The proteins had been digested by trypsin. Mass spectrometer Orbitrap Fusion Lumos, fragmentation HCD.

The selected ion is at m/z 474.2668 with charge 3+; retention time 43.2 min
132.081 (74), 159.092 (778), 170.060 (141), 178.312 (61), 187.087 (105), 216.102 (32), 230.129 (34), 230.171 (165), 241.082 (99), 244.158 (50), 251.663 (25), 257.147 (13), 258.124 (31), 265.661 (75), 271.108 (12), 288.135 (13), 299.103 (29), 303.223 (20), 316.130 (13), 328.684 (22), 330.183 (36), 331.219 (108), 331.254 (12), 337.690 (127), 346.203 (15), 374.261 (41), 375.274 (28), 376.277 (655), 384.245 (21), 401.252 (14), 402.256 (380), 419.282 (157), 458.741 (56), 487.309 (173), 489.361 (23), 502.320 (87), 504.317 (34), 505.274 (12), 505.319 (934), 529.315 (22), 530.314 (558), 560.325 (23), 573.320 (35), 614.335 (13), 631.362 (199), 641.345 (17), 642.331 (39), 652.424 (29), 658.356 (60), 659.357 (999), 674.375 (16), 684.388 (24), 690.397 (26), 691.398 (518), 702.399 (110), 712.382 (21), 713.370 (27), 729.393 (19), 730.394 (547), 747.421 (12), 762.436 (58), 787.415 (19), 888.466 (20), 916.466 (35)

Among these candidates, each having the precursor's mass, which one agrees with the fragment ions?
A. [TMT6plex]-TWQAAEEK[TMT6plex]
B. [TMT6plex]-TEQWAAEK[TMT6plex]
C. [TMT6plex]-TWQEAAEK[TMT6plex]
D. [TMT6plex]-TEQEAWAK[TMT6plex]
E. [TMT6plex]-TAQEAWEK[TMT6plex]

Which one? E, [TMT6plex]-TAQEAWEK[TMT6plex]. Matches among the b and y ions: 5 for A, 4 for B, 4 for C, 2 for D and 11 for E.

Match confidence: almost certain
Fragment assignments: [(159.09, "Imm-W"), (230.13, "int AW-28"), (230.17, "tag ion"), (244.16, "y(2)-18^2+"), (258.12, "int AW"), (288.14, "int WE-28"), (303.22, "a(1)"), (316.13, "int WE"), (331.22, "b(1)"), (337.69, "y(3)-17^2+"), (346.20, "y(3)^2+"), (374.26, "a(2)"), (376.28, "y(1)"), (384.25, "b(2)-18"), (402.26, "b(2)"), (487.31, "y(2)-18"), (502.32, "a(3)"), (505.32, "y(2)"), (530.31, "b(3)"), (631.36, "a(4)"), (641.35, "b(4)-18"), (642.33, "b(4)-17"), (659.36, "b(4)"), (674.38, "y(3)-17"), (691.40, "y(3)"), (702.40, "a(5)"), (712.38, "b(5)-18"), (713.37, "b(5)-17"), (730.39, "b(5)"), (762.44, "y(4)"), (916.47, "b(6)")]